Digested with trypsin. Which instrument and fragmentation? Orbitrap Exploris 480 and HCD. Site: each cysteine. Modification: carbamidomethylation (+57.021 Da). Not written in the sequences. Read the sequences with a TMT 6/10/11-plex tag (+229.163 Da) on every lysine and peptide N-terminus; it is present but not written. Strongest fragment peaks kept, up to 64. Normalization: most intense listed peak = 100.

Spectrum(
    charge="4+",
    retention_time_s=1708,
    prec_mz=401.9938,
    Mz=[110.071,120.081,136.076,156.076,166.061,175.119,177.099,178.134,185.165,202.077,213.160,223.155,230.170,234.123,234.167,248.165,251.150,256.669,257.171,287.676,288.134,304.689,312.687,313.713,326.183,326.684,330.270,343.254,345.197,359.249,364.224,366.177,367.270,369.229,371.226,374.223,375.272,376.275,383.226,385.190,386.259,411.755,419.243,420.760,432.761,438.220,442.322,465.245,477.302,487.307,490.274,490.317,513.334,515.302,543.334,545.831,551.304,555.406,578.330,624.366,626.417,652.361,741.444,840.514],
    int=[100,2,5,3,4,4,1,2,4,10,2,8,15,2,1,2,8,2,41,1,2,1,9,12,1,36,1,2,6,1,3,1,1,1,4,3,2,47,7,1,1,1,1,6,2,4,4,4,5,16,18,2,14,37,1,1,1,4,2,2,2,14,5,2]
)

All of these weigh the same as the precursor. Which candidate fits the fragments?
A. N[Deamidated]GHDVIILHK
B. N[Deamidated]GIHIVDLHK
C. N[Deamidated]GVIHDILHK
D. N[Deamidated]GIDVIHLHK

N[Deamidated]GIHIVDLHK (B). Ion types: b and y; matched: 7 for A, 19 for B, 7 for C and 10 for D.

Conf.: 0.99
Peaks accounted for:
m/z 110.07: H immonium
m/z 185.17: int IV-CO
m/z 213.16: int IV
m/z 223.16: int IH-CO
m/z 230.17: cleaved tag
m/z 251.15: int IH
m/z 257.17: y2++
m/z 313.71: y3++
m/z 326.68: b4++
m/z 345.20: b1
m/z 359.25: y1-NH3
m/z 364.22: y7+++
m/z 366.18: int DLH
m/z 371.23: y4++
m/z 374.22: a2
m/z 376.28: y1
m/z 383.23: b5++
m/z 385.19: b2-NH3
m/z 411.76: y5-H2O++
m/z 420.76: y5++
m/z 432.76: b6++
m/z 465.25: int HIVD
m/z 477.30: y6++
m/z 487.31: a3
m/z 490.27: b7++
m/z 513.33: y2
m/z 515.30: b3
m/z 545.83: y7++
m/z 624.37: a4
m/z 626.42: y3
m/z 652.36: b4
m/z 741.44: y4
m/z 840.51: y5